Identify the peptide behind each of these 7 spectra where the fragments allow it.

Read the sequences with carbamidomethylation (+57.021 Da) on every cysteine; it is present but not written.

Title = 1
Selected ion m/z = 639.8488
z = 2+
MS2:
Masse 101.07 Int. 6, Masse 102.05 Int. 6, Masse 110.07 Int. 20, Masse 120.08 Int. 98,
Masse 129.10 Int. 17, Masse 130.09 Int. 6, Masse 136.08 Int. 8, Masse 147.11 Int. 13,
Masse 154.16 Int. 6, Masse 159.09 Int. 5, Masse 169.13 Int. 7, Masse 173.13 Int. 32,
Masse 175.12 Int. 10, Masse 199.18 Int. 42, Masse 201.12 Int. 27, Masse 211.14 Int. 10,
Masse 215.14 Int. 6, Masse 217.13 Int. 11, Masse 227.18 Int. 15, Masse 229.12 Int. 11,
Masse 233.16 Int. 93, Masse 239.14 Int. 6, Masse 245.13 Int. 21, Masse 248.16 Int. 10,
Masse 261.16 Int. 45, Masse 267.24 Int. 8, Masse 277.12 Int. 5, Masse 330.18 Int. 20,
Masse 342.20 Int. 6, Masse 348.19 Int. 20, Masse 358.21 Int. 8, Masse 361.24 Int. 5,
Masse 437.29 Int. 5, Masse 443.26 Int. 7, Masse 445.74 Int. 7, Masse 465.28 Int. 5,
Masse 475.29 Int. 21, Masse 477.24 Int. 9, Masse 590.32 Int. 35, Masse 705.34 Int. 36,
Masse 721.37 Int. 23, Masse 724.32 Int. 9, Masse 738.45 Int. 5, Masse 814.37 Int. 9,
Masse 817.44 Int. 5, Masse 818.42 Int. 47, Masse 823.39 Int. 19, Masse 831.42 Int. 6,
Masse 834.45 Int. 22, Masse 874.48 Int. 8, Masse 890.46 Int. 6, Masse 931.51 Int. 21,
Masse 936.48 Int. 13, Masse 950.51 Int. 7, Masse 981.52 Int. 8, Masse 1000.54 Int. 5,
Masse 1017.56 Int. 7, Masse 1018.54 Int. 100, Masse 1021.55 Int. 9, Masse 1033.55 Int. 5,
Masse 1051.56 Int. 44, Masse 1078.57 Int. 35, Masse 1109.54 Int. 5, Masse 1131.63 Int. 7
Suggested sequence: TVPFIMITGSGR - 0.99
Precursor neutral mass: 1277.683 Da
Explained peaks: Imm-F at 120.08, a2+ at 173.13, y1+ at 175.12, b2+ at 201.12, int PFI at 358.21, y5+ at 477.24, y7+ at 721.37, y8+ at 834.45, y9+ at 981.52, y10+ at 1078.57

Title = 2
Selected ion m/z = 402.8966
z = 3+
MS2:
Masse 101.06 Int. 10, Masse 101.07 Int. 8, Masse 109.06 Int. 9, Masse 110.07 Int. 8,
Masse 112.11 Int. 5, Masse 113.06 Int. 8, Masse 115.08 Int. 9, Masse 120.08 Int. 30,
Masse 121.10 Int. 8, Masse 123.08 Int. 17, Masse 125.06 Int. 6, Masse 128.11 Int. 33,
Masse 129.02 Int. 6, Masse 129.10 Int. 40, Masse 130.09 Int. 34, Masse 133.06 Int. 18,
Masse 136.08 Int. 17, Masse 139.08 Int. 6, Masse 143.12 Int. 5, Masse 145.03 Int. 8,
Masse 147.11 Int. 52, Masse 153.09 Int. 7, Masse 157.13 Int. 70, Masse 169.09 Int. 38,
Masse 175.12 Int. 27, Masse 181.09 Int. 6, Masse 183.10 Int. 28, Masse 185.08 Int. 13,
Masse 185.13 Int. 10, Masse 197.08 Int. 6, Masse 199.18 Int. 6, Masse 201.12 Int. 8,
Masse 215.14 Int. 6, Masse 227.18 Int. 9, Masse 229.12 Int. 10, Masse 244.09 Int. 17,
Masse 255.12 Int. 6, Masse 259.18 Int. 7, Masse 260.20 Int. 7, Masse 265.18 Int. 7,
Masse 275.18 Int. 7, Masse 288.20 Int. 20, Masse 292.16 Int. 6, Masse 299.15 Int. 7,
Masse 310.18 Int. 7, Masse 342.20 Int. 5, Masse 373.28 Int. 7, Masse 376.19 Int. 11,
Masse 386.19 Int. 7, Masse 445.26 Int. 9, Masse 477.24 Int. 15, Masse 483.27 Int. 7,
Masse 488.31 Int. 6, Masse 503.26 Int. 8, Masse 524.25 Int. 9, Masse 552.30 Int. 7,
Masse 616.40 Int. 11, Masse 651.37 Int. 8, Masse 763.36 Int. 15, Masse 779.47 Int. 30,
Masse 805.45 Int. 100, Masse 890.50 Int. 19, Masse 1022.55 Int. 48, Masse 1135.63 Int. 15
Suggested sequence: ALDQYKDLLK - 0.99
Precursor neutral mass: 1205.668 Da
Explained peaks: Imm-Q at 101.07, y1-H2O+ at 129.10, y1-NH3+ at 130.09, Imm-Y at 136.08, y1+ at 147.11, a2+ at 157.13, b2+ at 185.13, y2+ at 260.20, int DLL at 342.20, y3+ at 373.28, y7-H2O++ at 445.26, y5+ at 616.40, y6+ at 779.47, y7-NH3+ at 890.50, y8+ at 1022.55, y9+ at 1135.63

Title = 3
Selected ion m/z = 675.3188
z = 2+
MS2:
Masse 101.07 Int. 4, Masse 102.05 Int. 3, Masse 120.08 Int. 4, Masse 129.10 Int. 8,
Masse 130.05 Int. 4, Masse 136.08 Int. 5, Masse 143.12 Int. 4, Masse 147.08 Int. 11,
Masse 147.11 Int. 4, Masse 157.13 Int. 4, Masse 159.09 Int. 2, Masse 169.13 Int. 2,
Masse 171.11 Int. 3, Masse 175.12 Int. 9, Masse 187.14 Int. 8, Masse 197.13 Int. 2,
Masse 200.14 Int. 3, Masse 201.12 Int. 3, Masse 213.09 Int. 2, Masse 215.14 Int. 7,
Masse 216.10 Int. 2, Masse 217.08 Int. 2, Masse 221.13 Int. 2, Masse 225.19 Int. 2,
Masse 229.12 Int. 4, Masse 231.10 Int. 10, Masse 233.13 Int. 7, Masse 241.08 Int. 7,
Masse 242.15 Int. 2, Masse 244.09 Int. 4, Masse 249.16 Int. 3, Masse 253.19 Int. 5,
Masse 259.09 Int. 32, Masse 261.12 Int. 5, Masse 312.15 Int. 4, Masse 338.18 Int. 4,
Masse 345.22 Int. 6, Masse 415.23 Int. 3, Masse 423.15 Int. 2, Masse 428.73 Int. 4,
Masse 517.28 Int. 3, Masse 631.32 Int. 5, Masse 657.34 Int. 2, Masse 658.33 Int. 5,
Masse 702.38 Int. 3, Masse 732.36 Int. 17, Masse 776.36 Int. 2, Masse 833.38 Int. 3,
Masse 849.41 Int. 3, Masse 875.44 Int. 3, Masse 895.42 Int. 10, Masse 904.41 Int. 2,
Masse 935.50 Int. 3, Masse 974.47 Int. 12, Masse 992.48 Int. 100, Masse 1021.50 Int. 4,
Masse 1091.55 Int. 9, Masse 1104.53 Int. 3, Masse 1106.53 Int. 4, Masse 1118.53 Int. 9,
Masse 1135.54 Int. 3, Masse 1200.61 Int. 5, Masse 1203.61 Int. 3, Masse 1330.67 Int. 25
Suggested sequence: NEGSIM[Oxidation]ELTSPR - 0.55; else none of these - 0.45
Precursor neutral mass: 1348.623 Da
Explained peaks: Imm-E at 102.05, y1+ at 175.12, a2+ at 216.10, b2+ at 244.09, y6+ at 702.38, y7+ at 849.41, y10+ at 1106.53

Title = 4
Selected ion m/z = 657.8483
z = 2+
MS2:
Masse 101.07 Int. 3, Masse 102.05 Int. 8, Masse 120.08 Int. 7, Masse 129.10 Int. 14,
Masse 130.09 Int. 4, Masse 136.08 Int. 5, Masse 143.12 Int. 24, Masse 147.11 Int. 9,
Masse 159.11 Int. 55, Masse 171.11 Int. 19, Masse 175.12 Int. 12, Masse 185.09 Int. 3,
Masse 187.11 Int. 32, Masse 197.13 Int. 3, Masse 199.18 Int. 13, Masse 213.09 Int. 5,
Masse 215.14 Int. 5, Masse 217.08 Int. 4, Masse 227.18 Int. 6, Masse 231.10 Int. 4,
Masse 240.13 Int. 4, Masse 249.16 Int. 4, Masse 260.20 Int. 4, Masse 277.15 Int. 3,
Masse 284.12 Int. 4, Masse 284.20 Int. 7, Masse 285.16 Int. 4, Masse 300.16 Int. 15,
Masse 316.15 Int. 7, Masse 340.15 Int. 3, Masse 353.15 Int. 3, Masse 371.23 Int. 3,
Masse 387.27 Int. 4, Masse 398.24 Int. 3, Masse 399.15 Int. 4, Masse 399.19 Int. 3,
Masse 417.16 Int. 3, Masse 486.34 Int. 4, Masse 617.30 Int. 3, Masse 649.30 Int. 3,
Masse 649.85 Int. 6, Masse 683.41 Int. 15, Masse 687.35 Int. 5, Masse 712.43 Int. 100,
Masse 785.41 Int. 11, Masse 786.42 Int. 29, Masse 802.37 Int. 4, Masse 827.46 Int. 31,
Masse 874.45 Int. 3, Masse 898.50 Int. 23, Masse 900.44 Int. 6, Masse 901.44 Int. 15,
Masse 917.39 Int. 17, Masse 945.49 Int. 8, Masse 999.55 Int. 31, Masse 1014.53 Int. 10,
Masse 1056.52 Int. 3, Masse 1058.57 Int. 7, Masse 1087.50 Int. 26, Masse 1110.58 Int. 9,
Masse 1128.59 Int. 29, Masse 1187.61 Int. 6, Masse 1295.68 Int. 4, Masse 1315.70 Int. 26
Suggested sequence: SVETADPEVLVR - 0.99
Precursor neutral mass: 1313.682 Da
Explained peaks: Imm-E at 102.05, a2+ at 159.11, y1+ at 175.12, int DP-CO at 185.09, b2+ at 187.11, int DP at 213.09, int ET at 231.10, int ADP at 284.12, b3+ at 316.15, y3+ at 387.27, b4-H2O+ at 399.19, int ETAD at 417.16, y4+ at 486.34, y6+ at 712.43, y7+ at 827.46, y8+ at 898.50, y9+ at 999.55, y10-H2O+ at 1110.58, y10+ at 1128.59

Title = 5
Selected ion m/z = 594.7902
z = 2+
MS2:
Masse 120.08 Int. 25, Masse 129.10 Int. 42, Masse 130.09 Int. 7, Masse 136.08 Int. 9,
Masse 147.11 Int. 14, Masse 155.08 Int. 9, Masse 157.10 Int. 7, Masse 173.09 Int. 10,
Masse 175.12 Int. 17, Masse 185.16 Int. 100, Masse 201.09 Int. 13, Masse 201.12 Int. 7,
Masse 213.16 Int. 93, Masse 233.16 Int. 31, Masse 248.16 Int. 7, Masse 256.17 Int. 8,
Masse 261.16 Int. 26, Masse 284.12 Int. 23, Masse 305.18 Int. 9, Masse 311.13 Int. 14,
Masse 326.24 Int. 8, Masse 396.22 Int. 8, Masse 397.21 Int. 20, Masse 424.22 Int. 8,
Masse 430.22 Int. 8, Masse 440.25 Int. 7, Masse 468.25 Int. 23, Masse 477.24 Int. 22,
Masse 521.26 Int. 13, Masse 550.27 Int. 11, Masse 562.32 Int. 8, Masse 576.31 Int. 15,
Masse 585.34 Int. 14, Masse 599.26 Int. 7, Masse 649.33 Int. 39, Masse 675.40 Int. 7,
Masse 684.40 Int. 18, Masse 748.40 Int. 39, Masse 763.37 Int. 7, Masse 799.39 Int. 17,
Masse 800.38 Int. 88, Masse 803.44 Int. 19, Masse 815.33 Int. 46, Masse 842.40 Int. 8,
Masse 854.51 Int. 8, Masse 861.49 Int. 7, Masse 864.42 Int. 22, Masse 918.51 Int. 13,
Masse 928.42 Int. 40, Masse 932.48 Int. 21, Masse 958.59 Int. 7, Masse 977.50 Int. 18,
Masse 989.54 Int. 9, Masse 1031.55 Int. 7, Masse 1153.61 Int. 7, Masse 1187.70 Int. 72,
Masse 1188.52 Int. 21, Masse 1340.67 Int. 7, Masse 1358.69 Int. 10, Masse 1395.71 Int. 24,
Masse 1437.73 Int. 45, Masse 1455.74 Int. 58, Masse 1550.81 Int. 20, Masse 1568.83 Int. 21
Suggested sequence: LFISETYCR - 0.90
Precursor neutral mass: 1187.566 Da
Explained peaks: Imm-F at 120.08, Imm-Y at 136.08, y1+ at 175.12, a2+ at 233.16, b2+ at 261.16, y4+ at 599.26, y6+ at 815.33, y7+ at 928.42

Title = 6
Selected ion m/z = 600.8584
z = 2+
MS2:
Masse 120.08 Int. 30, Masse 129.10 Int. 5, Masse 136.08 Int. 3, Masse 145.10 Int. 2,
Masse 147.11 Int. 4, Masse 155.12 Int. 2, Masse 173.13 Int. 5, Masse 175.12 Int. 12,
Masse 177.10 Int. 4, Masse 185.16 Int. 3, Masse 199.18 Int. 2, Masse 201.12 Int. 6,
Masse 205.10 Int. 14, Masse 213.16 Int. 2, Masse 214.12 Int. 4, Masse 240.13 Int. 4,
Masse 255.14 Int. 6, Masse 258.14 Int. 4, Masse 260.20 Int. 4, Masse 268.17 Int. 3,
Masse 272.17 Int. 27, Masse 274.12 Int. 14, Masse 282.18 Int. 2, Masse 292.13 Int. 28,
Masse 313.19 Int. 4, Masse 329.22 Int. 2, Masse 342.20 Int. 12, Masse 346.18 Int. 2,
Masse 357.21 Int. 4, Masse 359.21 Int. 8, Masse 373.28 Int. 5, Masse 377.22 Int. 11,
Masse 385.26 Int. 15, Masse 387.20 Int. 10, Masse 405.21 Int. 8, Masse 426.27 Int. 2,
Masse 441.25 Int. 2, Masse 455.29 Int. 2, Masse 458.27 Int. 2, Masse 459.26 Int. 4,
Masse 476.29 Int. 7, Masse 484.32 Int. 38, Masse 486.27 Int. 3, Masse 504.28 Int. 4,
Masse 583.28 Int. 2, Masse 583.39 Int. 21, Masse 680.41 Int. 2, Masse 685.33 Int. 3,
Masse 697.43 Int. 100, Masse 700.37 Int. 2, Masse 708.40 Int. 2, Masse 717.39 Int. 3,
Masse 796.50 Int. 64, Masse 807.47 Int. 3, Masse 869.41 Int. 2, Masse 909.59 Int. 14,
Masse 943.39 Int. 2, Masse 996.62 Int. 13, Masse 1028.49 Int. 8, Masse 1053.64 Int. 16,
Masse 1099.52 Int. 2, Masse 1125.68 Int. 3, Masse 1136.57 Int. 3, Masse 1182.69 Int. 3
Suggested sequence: FGSLVNVVIPR - 0.90
Precursor neutral mass: 1199.702 Da
Explained peaks: Imm-F at 120.08, int SL-CO at 173.13, y1+ at 175.12, a2+ at 177.10, int LV-CO at 185.16, int SL at 201.12, b2+ at 205.10, int LV at 213.16, int VN at 214.12, int GSL-H2O at 240.13, y2-NH3+ at 255.14, int GSL at 258.14, y2+ at 272.17, b3-H2O+ at 274.12, b3+ at 292.13, int VNV at 313.19, int GSLV at 357.21, a4+ at 377.22, y3+ at 385.26, b4-H2O+ at 387.20, b4+ at 405.21, int LVNV at 426.27, a5+ at 476.29, y4+ at 484.32, b5-H2O+ at 486.27, b5+ at 504.28, y5+ at 583.39, y6-NH3+ at 680.41, y6+ at 697.43, b7-NH3+ at 700.37, b7+ at 717.39, y7+ at 796.50, y8+ at 909.59, y9+ at 996.62, y10+ at 1053.64

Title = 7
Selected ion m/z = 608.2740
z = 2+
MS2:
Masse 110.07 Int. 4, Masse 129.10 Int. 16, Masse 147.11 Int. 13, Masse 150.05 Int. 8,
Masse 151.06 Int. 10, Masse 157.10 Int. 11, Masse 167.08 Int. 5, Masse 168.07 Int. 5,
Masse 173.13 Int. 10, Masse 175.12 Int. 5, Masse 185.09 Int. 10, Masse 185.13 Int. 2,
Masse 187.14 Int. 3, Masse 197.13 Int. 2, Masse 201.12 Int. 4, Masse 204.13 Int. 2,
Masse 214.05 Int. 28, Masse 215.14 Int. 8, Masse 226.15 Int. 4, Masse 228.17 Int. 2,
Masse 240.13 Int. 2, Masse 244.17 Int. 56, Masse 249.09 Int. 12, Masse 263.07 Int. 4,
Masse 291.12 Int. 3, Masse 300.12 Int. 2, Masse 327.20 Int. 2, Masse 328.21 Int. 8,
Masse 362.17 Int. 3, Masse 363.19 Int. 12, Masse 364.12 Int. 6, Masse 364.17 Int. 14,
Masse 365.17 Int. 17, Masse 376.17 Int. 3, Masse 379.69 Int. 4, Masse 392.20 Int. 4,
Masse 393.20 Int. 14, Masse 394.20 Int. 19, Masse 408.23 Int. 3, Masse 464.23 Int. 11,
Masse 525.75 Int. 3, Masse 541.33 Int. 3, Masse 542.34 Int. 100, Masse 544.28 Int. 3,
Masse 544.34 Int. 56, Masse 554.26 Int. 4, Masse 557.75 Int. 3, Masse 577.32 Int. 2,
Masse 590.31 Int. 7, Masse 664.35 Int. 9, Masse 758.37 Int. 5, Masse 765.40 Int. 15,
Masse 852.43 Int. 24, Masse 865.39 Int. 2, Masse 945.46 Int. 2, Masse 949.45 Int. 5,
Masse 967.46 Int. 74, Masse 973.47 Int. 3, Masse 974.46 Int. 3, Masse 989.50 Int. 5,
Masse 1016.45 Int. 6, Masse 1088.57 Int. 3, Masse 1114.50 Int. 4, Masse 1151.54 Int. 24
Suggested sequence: TM[Oxidation]DSTSLTSEK - 0.99
Precursor neutral mass: 1214.533 Da
Explained peaks: y1-H2O+ at 129.10, y1+ at 147.11, b2-CH4SO+ at 185.09, b2+ at 249.09, b3-CH4SO+ at 300.12, y3+ at 363.19, b3+ at 364.12, y4+ at 464.23, y10-CH4SO++ at 525.75, y10++ at 557.75, y5+ at 577.32, y6+ at 664.35, y7+ at 765.40, y8+ at 852.43, y9-H2O+ at 949.45, y9+ at 967.46, y10+ at 1114.50

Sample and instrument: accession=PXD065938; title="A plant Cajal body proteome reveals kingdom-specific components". Sample organism: Nicotiana benthamiana. Digestion protease: trypsin. Where isotope peaks gave a fragment's charge, it was converted to its singly charged m/z.